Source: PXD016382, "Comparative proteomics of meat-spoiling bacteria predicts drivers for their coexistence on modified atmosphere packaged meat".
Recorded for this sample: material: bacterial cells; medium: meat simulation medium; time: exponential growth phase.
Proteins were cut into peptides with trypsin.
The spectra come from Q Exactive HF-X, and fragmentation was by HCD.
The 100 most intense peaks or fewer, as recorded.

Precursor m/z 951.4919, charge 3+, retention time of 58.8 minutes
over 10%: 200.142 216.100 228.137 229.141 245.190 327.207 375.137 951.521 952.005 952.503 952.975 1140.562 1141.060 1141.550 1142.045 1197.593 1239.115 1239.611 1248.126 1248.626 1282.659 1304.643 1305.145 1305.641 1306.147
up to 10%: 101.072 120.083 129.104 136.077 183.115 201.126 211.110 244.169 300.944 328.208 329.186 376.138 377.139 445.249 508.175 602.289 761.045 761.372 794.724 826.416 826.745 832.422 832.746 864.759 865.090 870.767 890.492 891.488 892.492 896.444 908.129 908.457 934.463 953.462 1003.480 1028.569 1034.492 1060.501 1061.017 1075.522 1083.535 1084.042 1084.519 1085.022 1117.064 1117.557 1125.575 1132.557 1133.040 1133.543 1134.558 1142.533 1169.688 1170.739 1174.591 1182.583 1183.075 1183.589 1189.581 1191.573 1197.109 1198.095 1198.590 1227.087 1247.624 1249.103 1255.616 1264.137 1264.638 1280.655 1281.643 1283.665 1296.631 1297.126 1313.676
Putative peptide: LNVYGGSEHEHQAQKPEFLDITNLI
Posterior probability: 90%
PTMs: none
Error: +13.9 ppm
Explained intensity: 39%
Bonds covered: 6 of 24
Taxon: Carnobacterium maltaromaticum
Order not shown by the fragments: L1-N2, Y4-D20
Fragment assignments:
y2	245.190
b2	228.137
b3	327.207
b20++	1140.562
b21++	1197.109
b22++	1247.624
b23++	1304.643
b2-NH3	211.110
b22-NH3++	1239.115
a2	200.142
int(ITN)	329.186
int(PEFLD)	602.289
immonium Q	101.072
immonium F	120.083
immonium Y	136.077
b2 M+1	229.141
b3 M+1	328.208
b20++ M+1	1141.060
b22-NH3++ M+1	1239.611
b22++ M+1	1248.126
b22++ M+2	1248.626
b23++ M+1	1305.145
b23++ M+2	1305.641
b23++ M+3	1306.147